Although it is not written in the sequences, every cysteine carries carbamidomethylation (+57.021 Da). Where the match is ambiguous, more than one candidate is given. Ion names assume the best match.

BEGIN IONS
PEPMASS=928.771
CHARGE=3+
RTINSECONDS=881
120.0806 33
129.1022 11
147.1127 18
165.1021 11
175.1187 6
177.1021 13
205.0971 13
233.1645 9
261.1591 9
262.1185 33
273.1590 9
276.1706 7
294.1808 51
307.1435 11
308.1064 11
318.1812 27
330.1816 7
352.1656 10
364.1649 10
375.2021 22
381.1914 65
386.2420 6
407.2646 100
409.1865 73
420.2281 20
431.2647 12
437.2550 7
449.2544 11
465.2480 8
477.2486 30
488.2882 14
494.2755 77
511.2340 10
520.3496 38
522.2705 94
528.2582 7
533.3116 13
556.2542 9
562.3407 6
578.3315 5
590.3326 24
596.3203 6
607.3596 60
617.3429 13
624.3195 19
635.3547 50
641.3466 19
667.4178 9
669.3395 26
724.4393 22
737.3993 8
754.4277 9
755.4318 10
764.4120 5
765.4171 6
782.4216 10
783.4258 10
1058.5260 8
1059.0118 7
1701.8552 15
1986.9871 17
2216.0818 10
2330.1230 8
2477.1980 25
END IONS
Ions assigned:
mz,ion
175.12,y1+ +R
1701.86,y15+
1986.99,y18+ +AVD
1058.53,y19++ +E
2330.12,y21+ +DV
2477.20,y22+ +F
308.11,b2+ +FC
120.08,immonium F
Top hit: FCFDVEAVDRPGVITMQALSEEDR (60%); or something unlisted (40%)
Precursor neutral mass: 2783.291 Da

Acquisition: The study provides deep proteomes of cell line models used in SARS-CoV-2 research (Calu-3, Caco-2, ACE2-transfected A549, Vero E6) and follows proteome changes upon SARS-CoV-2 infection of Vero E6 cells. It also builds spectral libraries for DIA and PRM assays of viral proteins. The sample: material: cells. The peptides come from proteins digested with trypsin. Measurements were performed with Orbitrap Fusion Lumos as the instrument.